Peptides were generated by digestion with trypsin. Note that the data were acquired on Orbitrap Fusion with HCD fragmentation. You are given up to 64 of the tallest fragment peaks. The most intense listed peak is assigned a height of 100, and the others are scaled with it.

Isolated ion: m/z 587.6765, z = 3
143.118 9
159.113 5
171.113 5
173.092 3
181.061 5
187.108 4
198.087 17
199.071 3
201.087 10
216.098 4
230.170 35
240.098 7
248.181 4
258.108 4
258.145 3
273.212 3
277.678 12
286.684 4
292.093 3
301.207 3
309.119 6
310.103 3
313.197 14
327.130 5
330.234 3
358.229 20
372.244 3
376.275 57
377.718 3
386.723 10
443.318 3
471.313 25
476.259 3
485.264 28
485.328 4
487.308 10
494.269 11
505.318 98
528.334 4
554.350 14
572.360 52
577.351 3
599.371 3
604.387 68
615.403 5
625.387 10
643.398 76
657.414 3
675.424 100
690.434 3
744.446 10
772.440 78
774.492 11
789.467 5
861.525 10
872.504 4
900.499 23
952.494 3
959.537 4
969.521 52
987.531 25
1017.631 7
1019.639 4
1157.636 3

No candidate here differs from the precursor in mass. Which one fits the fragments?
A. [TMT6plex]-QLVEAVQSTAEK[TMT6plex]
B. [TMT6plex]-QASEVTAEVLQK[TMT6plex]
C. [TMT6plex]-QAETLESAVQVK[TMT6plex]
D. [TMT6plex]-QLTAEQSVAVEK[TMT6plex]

[TMT6plex]-QLTAEQSVAVEK[TMT6plex], labeled D. The counts of b and y ions that match are 4 for A, 3 for B, 3 for C and 14 for D.

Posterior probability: 0.99
Assignments: 143.118 internal VA-CO | 159.113 internal SV-CO | 171.113 internal VA | 173.092 internal TA | 187.108 internal SV | 198.087 internal QS-H2O | 201.087 internal AE | 216.098 internal QS | 230.170 intact tag | 240.098 internal EQ-H2O | 258.108 internal EQ | 258.145 internal SVA | 330.234 a1 | 358.229 b1 | 376.275 y1 | 443.318 a2 | 471.313 b2 | 487.308 y2-H2O | 505.318 y2 | 554.350 b3-H2O | 572.360 b3 | 604.387 y3 | 615.403 a4 | 625.387 b4-H2O | 643.398 b4 | 657.414 y4-H2O | 675.424 y4 | 744.446 a5 | 772.440 b5 | 774.492 y5 | 861.525 y6 | 872.504 a6 | 900.499 b6 | 959.537 a7 | 969.521 b7-H2O | 987.531 b7 | 1157.636 b9